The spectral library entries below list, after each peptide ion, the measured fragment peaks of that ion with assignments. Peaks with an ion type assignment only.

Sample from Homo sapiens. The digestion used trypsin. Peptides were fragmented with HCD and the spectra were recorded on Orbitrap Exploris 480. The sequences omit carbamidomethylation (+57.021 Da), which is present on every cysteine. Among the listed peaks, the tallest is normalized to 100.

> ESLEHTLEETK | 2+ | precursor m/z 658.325
110.072   8 (imm H)
129.103   15 (y1-H2O)
130.087   10 (y1-NH3)
147.113   21 (y1)
189.087   5 (a2)
199.072   9 (b2-H2O)
217.082   11 (b2)
230.151   6 (y2-H2O)
248.161   36 (y2)
312.157   11 (b3-H2O)
330.166   5 (b3)
359.196   7 (y3-H2O)
377.208   6 (y3)
429.223   12 (y7++)
484.739   7 (y8-H2O++)
493.744   6 (y8++)
506.249   7 (y4)
550.283   14 (y9++)
568.272   6 (a5)
578.259   7 (b5-H2O)
593.805   17 (y10++)
596.269   10 (b5)
619.333   11 (y5)
649.319   100 (prec-H2O++)
679.301   6 (b6-H2O)
697.315   7 (b6)
720.380   25 (y6)
792.390   8 (b7-H2O)
810.395   6 (b7)
839.428   5 (y7-H2O)
857.437   38 (y7)
921.426   11 (b8-H2O)
939.444   11 (b8)
968.470   6 (y8-H2O)
986.481   19 (y8)
1050.482   13 (b9-H2O)
1068.481   16 (b9)
1099.562   6 (y9)
1151.532   6 (b10-H2O)
1169.538   5 (b10)
P(correct): 99%

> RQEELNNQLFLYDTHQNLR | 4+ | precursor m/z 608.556
110.071   50 (imm H)
120.080   38 (imm F)
136.076   15 (imm Y)
175.119   14 (y1)
214.155   39 (int(QL-CO))
233.165   42 (int(LF-CO))
242.151   13 (int(QL))
261.159   40 (int(LF))
384.708   29 (y6++)
414.207   19 (b3)
434.198   20 (b7-NH3++)
442.220   14 (y7++)
442.717   27 (b7++)
498.233   19 (b8-NH3++)
506.741   23 (b8++)
515.250   12 (y8-NH3++)
523.753   93 (y8++)
530.305   22 (y4)
543.253   79 (b4)
580.295   70 (y9++)
638.322   13 (b5-H2O)
653.830   100 (y10++)
656.333   62 (b5)
667.359   26 (y5)
710.371   55 (y11++)
768.411   26 (y6)
770.385   53 (b6)
883.439   43 (y7)
884.431   34 (b7)
995.447   12 (b8-NH3)
1012.479   28 (b8)
1046.500   57 (y8)
1159.588   21 (y9)
P(correct): 99%

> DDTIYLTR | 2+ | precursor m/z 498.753
136.075   3 (imm Y)
175.118   7 (y1)
187.143   11 (int(TI-CO))
197.127   3 (int(TI-H2O))
203.066   8 (a2)
215.139   4 (int(TI))
231.061   20 (b2)
249.159   2 (int(IY-CO))
259.140   3 (y2-NH3)
276.166   7 (y2)
277.153   2 (int(IY))
304.113   4 (a3)
314.098   17 (b3-H2O)
332.108   20 (b3)
372.224   1 (y3-NH3)
374.723   1 (y6-H2O++)
389.249   15 (y3)
427.177   5 (b4-H2O)
432.236   1 (y7-H2O++)
489.747   2 (prec-H2O++)
535.288   3 (y4-NH3)
552.313   100 (y4)
665.396   30 (y5)
766.444   20 (y6)
P(correct): 99%